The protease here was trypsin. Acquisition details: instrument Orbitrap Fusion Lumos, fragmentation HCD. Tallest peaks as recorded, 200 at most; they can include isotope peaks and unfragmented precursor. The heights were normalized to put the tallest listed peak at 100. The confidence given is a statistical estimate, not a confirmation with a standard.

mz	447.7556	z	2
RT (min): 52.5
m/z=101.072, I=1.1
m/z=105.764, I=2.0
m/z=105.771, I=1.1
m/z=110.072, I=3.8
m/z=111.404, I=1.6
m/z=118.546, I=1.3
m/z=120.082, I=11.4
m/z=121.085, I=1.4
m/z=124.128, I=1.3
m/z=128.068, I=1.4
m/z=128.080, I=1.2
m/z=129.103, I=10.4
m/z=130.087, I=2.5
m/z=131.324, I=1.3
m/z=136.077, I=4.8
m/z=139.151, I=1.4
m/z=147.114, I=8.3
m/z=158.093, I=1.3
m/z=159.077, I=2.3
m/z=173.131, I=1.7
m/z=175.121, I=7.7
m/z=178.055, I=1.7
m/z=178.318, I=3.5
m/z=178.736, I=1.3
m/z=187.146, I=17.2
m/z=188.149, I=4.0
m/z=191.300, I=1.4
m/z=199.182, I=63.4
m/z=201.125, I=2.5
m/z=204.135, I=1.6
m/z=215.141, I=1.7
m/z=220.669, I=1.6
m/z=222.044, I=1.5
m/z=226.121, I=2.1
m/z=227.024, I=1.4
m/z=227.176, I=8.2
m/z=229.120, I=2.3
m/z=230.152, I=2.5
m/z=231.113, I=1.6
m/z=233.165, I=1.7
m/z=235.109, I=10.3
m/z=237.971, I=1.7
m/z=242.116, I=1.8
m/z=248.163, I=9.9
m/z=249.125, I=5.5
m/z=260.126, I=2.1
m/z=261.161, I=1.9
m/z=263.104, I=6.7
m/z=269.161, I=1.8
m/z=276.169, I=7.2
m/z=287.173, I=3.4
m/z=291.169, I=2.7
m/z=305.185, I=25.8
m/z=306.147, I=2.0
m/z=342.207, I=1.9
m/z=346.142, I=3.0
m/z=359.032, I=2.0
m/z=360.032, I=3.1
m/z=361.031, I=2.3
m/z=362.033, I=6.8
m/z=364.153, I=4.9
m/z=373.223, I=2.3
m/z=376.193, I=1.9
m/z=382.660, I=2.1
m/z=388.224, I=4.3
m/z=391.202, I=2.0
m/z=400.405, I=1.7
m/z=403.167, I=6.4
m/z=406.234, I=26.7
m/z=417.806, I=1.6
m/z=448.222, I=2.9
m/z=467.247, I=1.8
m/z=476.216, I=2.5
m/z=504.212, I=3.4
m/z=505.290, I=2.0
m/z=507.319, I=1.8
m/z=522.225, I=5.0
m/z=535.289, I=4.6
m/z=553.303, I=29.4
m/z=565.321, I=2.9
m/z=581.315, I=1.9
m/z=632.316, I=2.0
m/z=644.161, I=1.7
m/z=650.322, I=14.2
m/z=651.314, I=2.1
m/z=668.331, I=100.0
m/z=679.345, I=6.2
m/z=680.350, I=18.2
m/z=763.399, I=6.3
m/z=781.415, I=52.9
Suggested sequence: LLDFTGTK
Estimated confidence: 0.99
Mods: none
Mass error: +12.1 ppm
Cleavages seen: 7 of 7
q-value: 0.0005
Neutral mass: 893.497 Da
Order taken from the database: none
Fragment assignments:
147.114: y1 +K
248.163: y2 +T
305.185: y3 +G
406.234: y4 +T
553.303: y5 +F
668.331: y6 +D
781.415: y7 +L
227.176: b2 +LL
342.207: b3 +D
129.103: y1-H2O
130.087: y1-NH3
230.152: y2-H2O
287.173: y3-H2O
388.224: y4-H2O
535.289: y5-H2O
650.322: y6-H2O
763.399: y7-H2O
199.182: a2
159.077: TG internal
201.125: LD-CO internal
229.120: LD internal
231.113: FT-H2O internal
235.109: DF-CO internal
242.116: TGT-H2O internal
249.125: FT internal
260.126: TGT internal
263.104: DF internal
306.147: FTG internal
346.142: DFT-H2O internal
364.153: DFT internal
120.082: imm F
121.085: imm F isotope